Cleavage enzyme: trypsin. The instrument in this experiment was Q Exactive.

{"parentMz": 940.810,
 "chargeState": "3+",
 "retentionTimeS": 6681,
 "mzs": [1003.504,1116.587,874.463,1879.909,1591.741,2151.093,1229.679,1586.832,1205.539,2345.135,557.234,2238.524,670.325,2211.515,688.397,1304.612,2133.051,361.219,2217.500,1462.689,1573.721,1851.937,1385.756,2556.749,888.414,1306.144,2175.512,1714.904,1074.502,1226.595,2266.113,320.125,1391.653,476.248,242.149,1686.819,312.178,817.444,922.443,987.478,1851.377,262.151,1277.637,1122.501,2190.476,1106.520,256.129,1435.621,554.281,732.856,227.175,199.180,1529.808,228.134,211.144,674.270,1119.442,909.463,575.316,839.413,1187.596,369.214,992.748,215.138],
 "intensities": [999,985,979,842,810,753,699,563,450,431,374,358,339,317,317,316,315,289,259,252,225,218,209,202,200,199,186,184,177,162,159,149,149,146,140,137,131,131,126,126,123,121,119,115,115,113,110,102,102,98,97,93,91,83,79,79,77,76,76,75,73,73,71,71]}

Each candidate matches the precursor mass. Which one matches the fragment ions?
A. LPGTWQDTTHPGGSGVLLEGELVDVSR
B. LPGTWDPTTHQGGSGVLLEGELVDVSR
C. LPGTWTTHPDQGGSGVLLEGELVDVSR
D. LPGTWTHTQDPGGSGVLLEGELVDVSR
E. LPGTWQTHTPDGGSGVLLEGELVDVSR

B

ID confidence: 99%
Explained peaks:
  262.151 y2+
  361.219 y3+
  476.248 y4+
  575.316 y5+
  688.397 y6+
  817.444 y7+
  874.463 y8+
  1003.504 y9+
  1116.587 y10+
  1229.679 y11+
  1385.756 y13+
  1529.808 y15+
  1586.832 y16+
  1714.904 y17+
  1851.937 y18+
  2151.093 y21+
  2266.113 y22+
  1226.595 y23++
  211.144 b2+
  369.214 b4+
  670.325 b6+
  1106.520 b10+
  1591.741 b16+
  909.463 b18++
  2133.051 b21+
  2345.135 b23+
  1573.721 b16-H2O+
  1686.819 b17-H2O+
  199.180 int(LL-CO)
  227.175 int(LL)
  256.129 int(PGT)
  557.234 int(PGTWD)